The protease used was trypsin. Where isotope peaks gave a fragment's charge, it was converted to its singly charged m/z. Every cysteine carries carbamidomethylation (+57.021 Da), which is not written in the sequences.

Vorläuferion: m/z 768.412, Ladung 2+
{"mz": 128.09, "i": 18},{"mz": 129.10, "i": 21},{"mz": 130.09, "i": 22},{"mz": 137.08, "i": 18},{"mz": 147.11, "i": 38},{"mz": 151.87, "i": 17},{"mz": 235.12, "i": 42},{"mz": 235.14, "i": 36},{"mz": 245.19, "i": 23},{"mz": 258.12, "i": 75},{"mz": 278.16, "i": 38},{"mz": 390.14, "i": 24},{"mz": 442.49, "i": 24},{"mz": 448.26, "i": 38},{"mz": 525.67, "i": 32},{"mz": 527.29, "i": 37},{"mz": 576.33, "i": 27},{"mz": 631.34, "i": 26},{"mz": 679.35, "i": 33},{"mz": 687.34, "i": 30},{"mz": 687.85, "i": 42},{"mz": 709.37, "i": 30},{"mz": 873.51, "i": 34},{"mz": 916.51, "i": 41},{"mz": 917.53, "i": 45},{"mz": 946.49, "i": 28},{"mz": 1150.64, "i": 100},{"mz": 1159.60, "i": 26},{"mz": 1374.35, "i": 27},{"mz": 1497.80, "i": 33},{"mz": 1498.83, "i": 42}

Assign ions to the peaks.
| m/z | ion |
|---|---|
| 147.11 | y1 |
| 278.16 | y2 |
| 448.26 | y4 |
| 916.51 | y10 |
| 527.29 | y11 2+ |
| 1150.64 | y12 |
| 258.12 | b2 |
| 946.49 | b9 |
| 1159.60 | b12 |
| 129.10 | y1-H2O |
| 130.09 | y1-NH3 |
| 631.34 | y13-NH3 2+ |
| 235.12 | internal PH |

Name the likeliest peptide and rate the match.
1. AWQPHAALAAAAVMK (99%)

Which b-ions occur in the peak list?
b2, b9 and b12.